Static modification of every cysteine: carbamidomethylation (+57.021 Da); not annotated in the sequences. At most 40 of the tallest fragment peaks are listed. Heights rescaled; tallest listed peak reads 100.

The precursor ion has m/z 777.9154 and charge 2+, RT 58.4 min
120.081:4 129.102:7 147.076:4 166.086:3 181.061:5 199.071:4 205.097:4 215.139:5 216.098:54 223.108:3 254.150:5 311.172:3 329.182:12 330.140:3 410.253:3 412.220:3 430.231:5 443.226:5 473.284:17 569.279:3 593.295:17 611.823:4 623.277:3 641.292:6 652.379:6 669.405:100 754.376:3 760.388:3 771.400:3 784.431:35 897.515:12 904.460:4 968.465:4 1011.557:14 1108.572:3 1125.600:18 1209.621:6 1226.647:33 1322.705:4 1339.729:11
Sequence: SQITNNIDPVGRIQ (confident)
Modified residues: none; Elemental formula: C65H111N21O23; Precursor mass error: +0.1 ppm; From protein: Guanine nucleotide-binding protein G(I)/G(S)/G(T) subunit beta-1 (GNB1, P62873); Position in protein: 31-44; Taxon: Homo sapiens; Cleavage: one end was not made by the enzyme
Interpreted peaks: 669.405 [y6]; 216.098 [b2]; 784.431 [y7]; 1226.647 [y11]; 1125.600 [y10]; 473.284 [y4]; 1011.557 [y9]; 897.515 [y8]; 329.182 [b3]; 1339.729 [y12]; 1209.621 [y11-17]; 641.292 [b6-17]; 652.379 [y6-17]; 443.226 [int. ITNN]; 215.139 [int. IT]; 254.150 [int. PVG]; 430.231 [b4]; 199.071 [b2-17]; 147.076 [y1]; 1322.705 [y12-17]; 754.376 [b7-17]; 311.172 [b3-18]; 1108.572 [y10-17]; 330.140 [int. TNN]; 410.253 [int. PVGR]; 412.220 [b4-18]; 771.400 [b7]

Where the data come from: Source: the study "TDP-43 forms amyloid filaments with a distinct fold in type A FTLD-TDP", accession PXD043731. The sample comes from Homo sapiens. The protease used was chymotrypsin. Instrument and fragmentation method: Orbitrap Eclipse, HCD.